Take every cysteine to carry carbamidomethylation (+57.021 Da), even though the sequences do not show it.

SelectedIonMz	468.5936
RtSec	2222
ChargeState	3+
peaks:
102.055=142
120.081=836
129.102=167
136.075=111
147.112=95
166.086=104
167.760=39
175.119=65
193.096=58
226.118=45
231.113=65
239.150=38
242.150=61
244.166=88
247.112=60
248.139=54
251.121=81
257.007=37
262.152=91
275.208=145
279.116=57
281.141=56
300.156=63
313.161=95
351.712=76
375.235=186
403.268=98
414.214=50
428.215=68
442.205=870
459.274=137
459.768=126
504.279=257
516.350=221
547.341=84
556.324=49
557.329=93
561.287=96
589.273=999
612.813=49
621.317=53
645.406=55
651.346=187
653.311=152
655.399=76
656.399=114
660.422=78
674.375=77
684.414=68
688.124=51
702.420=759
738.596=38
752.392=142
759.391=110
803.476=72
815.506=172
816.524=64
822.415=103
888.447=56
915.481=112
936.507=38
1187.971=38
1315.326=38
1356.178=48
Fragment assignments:
147.11	y1
275.21	y2
403.27	y3
516.35	y4
645.41	y5
702.42	y6
351.71	y6++
815.51	y7
313.16	b2
442.21	b3
589.27	b4
759.39	b6
129.10	y1-H2O
684.41	y6-H2O
414.21	a3
242.15	internal LQ
300.16	internal LGE
428.22	internal GELQ
102.06	immonium E
120.08	immonium F
Top hit: [Acetyl]-RNEFLGELQKK, probability 99%
Modifications: acetylation on the N-terminus
Formula: C62H102N18O19
Mass error: +1.5 ppm
Backbone bonds with an ion: 9 of 10

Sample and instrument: The origin of the sample is Homo sapiens. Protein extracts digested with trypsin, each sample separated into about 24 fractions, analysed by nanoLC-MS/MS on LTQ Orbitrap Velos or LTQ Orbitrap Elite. The protein sample was treated with trypsin for digestion. The technique used to fragment the peptides was HCD.